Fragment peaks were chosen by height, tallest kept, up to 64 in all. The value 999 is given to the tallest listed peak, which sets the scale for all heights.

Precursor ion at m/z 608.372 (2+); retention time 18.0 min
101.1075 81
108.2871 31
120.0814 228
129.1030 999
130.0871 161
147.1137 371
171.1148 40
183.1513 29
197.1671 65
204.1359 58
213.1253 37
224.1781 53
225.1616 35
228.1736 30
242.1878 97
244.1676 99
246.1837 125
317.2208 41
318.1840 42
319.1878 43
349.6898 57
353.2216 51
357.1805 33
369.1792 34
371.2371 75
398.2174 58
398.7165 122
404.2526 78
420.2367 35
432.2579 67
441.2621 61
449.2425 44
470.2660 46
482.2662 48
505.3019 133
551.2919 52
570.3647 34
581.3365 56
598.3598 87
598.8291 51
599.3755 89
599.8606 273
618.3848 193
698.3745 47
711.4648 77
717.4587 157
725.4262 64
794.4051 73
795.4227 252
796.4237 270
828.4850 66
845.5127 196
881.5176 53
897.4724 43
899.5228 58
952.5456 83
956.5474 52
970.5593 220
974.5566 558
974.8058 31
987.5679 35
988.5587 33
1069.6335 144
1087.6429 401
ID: KLEQVLTSAVK
How sure: 99%
Chemical formula: C54H98N14O17; Matched intensity: 70%; Bonds covered: 10 of 10; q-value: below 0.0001; Protein: ATP-dependent Clp protease ATP-binding subunit ClpA (clpA, A0A4P6HKV8); Neutral mass: 1214.729 Da; Order not fixed by the main ion series: none
Explained peaks:
101.1075 81 a1+
108.2871 31 ?
120.0814 228 ?
129.1030 999 y1-H2O+
130.0871 161 y1-NH3+
147.1137 371 y1+
171.1148 40 internal-AV
183.1513 29 ?
197.1671 65 ?
204.1359 58 ?
213.1253 37 ?
224.1781 53 b2-H2O+
225.1616 35 b2-NH3+
228.1736 30 y2-H2O+
242.1878 97 b2+
244.1676 99 ?
246.1837 125 y2+
317.2208 41 y3+
318.1840 42 ?
319.1878 43 ?
349.6898 57 ?
353.2216 51 b3-H2O+
357.1805 33 internal-EQV
369.1792 34 ?
371.2371 75 ?
398.2174 58 ?
398.7165 122 ?
404.2526 78 y4+
420.2367 35 ?
432.2579 67 ?
441.2621 61 b8-H2O++
449.2425 44 ?
470.2660 46 internal-LEQV
482.2662 48 b4-NH3+
505.3019 133 y5+
551.2919 52 ?
570.3647 34 a5+
581.3365 56 b5-NH3+
598.3598 87 b5+
598.8291 51 ?
599.3755 89 ?
599.8606 273 precursor-NH3++
618.3848 193 y6+
698.3745 47 ?
711.4648 77 ?
717.4587 157 y7+
725.4262 64 ?
794.4051 73 ?
795.4227 252 ?
796.4237 270 ?
828.4850 66 y8-NH3+
845.5127 196 y8+
881.5176 53 b8-H2O+
897.4724 43 ?
899.5228 58 b8+
952.5456 83 b9-H2O+
956.5474 52 y9-H2O+
970.5593 220 b9+
974.5566 558 y9+
974.8058 31 ?
987.5679 35 ?
988.5587 33 ?
1069.6335 144 b10+
1087.6429 401 y10+

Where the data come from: Enzyme: trypsin. Instrument: Orbitrap Exploris 480, HCD.